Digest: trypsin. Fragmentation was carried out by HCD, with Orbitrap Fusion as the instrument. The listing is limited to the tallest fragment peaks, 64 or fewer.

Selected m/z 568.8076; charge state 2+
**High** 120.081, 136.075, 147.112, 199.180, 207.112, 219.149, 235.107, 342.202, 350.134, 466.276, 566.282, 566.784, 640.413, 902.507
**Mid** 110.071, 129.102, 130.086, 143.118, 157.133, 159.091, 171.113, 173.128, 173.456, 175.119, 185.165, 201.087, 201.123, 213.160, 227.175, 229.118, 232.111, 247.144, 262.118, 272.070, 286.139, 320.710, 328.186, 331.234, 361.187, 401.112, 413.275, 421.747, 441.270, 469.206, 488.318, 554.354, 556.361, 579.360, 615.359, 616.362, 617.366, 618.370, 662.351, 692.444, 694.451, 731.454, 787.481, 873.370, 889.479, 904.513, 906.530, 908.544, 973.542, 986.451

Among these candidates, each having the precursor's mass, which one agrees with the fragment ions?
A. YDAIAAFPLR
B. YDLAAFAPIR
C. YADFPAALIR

The answer is YADFPAALIR, option C. Tally of matched b and y ions: 4 for A, 2 for B and 8 for C.

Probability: 99%
Matched peaks: 120.08: immonium F, 136.08: immonium Y, 175.12: y1, 207.11: a2, 235.11: b2, 320.71: y6^2+, 350.13: b3, 640.41: y6, 787.48: y7, 902.51: y8, 973.54: y9